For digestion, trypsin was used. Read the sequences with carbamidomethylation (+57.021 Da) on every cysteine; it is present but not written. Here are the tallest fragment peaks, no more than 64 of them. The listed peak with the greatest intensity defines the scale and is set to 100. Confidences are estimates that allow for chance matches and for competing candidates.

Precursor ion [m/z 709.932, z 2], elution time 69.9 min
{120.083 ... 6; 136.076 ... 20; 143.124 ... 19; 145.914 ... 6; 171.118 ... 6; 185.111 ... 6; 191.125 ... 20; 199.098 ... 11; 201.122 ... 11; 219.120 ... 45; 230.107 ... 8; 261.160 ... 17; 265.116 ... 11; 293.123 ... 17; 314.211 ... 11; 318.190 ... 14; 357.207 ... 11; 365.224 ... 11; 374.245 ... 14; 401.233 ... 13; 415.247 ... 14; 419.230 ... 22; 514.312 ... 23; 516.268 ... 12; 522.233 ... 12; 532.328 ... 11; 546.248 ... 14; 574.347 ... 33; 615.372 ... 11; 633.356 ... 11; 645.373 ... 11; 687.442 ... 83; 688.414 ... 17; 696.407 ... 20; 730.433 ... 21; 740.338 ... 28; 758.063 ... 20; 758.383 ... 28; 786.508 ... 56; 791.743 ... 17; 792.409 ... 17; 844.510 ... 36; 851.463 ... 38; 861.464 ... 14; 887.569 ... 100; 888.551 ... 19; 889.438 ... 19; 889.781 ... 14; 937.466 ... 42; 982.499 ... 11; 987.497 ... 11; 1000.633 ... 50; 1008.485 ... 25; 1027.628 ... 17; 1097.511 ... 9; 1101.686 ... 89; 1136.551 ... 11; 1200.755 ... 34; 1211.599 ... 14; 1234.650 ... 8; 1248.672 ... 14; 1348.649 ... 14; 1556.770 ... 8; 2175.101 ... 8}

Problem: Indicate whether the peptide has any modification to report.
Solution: No modifications to list.

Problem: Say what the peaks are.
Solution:
261.160 y2
374.245 y3
574.347 y5
687.442 y6
786.508 y7
887.569 y8
1000.633 y9
1101.686 y10
1200.755 y11
419.230 b4
633.356 b6
357.207 y3-NH3
514.312 b5-H2O
1027.628 b10-H2O
201.122 VT internal
120.083 imm F

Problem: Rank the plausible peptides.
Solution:
* AFVTLTVLSILNK	0.99

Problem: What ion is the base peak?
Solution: You are looking at y8 at m/z 887.569, which corresponds to the last 8 residues (TVLSILNK), charge 1+.

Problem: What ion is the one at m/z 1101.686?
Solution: Identity of m/z 1101.686: y10 - the last 10 residues (TLTVLSILNK), charge 1+.

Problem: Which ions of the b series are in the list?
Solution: b4 and b6.